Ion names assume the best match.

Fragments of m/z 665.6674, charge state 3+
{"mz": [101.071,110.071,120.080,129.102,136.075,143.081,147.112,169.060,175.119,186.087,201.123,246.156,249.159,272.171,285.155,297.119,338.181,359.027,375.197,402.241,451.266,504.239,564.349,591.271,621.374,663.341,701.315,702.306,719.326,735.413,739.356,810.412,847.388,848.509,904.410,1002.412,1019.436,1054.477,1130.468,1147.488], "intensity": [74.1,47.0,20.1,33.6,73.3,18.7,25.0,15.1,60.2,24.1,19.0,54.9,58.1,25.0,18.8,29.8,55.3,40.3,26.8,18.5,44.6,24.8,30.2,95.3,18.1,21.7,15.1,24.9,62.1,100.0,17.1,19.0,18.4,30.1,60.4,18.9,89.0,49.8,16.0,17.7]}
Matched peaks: 175.119: y1, 246.156: y2, 375.197: y3, 504.239: y4, 591.271: y5, 719.326: y6, 847.388: y7, 904.410: y8, 1019.436: y9, 1147.488: y10, 201.123: b2, 338.181: b3, 451.266: b4, 564.349: b5, 621.374: b6, 735.413: b7, 701.315: y6-H2O, 702.306: y6-NH3, 1002.412: y9-NH3, 1130.468: y10-NH3, 186.087: internal GQ, 285.155: internal LGN, 101.071: Imm-Q, 110.071: Imm-H
First choice: VTHLLGNIQN[Deamidated]GQQSEEAR, probability 90%
Modifications: deamidation on N10
Chemical formula: C82H135N27O31
Theoretical neutral mass: 1993.9817 Da
Explained intensity: 67%
Bond coverage: 16 of 17
Protein: FI07923p (Karybeta3, Q9VN44)
Organism: Drosophila melanogaster
Precursor neutral mass: 1993.980 Da

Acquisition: The specimen is from Drosophila melanogaster. Digestion protease: trypsin. Mass spectrometer Q Exactive, fragmentation HCD.